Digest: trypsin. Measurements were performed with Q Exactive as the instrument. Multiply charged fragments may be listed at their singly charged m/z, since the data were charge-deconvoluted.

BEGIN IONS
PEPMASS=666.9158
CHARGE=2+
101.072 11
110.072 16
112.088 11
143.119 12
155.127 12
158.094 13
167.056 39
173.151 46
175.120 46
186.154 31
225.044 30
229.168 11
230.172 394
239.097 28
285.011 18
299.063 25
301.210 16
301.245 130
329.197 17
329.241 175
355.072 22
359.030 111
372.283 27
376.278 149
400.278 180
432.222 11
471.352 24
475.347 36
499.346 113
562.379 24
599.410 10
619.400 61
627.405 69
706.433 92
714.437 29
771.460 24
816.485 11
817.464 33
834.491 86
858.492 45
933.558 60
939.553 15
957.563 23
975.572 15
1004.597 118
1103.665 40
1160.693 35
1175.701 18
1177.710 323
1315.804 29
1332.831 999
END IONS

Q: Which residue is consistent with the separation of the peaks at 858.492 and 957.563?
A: The spacing comes out at 99.071. That corresponds to valine (V), residue mass 99.068.

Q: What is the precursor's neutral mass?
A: 1331.817 Da, from (m/z − 1.00728) × 2.

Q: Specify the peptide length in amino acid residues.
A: Number of residues: 9.

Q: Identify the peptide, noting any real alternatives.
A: [TMT6plex]-VAVQSGSVK[TMT6plex]
Certainty: 99%

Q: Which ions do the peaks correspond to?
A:
mz,ion
1332.831,p
230.172,cleaved tag
400.278,b2
329.241,b1
376.278,y1
301.245,a1
1004.597,y8
499.346,b3
706.433,y5
834.491,y6
627.405,b4
619.400,y4
933.558,y7
858.492,b7
475.347,y2
817.464,y6-NH3
714.437,b5
372.283,a2
471.352,a3
562.379,y3
771.460,b6
957.563,b8
939.553,b8-H2O
816.485,y6-H2O
101.072,imm Q
599.410,a4